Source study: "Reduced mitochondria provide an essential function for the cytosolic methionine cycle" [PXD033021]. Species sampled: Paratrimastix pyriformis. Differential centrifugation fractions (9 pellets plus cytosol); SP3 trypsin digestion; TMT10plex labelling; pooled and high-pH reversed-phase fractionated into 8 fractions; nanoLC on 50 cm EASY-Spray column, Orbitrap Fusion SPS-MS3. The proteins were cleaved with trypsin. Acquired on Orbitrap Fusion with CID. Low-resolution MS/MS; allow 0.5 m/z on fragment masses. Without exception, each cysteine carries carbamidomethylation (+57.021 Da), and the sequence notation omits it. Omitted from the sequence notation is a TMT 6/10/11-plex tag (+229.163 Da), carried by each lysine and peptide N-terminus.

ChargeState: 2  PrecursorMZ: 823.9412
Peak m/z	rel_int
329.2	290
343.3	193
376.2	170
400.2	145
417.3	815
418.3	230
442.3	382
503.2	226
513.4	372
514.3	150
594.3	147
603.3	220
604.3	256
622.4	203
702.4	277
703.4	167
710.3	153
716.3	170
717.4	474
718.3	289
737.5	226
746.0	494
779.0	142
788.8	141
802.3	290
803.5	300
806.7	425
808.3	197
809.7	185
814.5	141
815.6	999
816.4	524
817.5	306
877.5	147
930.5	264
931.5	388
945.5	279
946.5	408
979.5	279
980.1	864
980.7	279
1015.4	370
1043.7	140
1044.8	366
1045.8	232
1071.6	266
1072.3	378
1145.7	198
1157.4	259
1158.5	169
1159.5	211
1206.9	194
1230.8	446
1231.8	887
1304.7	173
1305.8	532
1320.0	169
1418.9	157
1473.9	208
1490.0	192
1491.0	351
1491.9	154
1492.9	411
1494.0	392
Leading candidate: LCTIVEVADQNR - near certain, 99%
Calculated monoisotopic mass: 1645.8660 Da | Error: +1.1 ppm | Cleavages seen: 7 of 11 | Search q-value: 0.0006 | Source protein: 60 ribosomal protein L14 (PAPYR_418, A0ABQ8UZG2) | Species: Paratrimastix pyriformis | Precursor neutral mass: 1645.868 Da | Residues the ladder does not order: V5-E6, A8-D9, Q10-R12
Assigned peaks:
y3 417.3
b4 717.4
b9 1230.8
b7 1044.8
b4 isotope 718.3
b6 945.5
y6 702.4
y8 930.5
b3 604.3
b7 isotope 1045.8
y3 isotope 418.3
b2 503.2
y5 603.3
b1 343.3
y11 1304.7
y3-NH3 400.2
y9 1043.7